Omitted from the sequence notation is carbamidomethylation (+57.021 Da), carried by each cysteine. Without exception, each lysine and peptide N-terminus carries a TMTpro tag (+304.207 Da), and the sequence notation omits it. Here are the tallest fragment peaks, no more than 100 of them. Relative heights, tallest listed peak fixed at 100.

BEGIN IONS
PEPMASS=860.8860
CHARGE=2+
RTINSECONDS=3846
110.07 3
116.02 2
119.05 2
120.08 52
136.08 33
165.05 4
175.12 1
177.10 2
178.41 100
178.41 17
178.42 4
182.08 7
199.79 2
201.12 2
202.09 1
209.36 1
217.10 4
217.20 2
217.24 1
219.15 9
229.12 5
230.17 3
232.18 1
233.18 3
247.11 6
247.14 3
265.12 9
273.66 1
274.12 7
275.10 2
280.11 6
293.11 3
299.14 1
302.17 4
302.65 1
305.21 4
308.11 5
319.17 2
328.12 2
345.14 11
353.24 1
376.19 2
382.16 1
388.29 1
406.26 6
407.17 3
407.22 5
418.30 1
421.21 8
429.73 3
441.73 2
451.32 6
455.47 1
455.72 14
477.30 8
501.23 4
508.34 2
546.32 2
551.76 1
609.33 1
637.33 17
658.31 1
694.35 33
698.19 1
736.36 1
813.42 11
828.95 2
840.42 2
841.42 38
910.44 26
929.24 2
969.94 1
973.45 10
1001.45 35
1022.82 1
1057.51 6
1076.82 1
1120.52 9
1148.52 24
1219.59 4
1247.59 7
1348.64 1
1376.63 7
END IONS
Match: TACGFCFVEYY
Confidence in the match: 99%
Chemical formula: C73[13C]7H110N14[15N]2O22S2
Monoisotopic mass: 1719.7598 Da
Explained intensity: 57%
Protein: Nuclear cap-binding protein subunit 2 (NCBP2, P52298)
Observed mass: 1719.757 Da
Termini: one end was not made by the enzyme
Stretches of unproven order: none
Annotated peaks:
| m/z | ion |
|---|---|
| 120.08 | immonium F |
| 136.08 | immonium Y |
| 182.08 | y1 |
| 201.12 | internal VE-28 |
| 219.15 | internal FV-28 |
| 229.12 | internal VE |
| 247.14 | internal FV |
| 265.12 | internal EY-28 |
| 275.10 | internal EY-18 |
| 280.11 | internal FC-28 |
| 293.11 | internal EY |
| 305.21 | intact tag |
| 308.11 | internal FC |
| 345.14 | y2 |
| 376.19 | internal FVE |
| 406.26 | b1 |
| 407.17 | internal CFV |
| 477.30 | b2 |
| 609.33 | a3 |
| 637.33 | b3 |
| 694.35 | b4 |
| 813.42 | a5 |
| 841.42 | b5 |
| 973.45 | a6 |
| 1001.45 | b6 |
| 1120.52 | a7 |
| 1148.52 | b7 |
| 1219.59 | a8 |
| 1247.59 | b8 |
| 1348.64 | a9 |
| 1376.63 | b9 |

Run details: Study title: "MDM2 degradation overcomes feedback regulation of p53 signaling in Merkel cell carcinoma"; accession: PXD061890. This one is from Homo sapiens. Digest: trypsin. Precursors were fragmented using HCD; instrument: Orbitrap Fusion Lumos.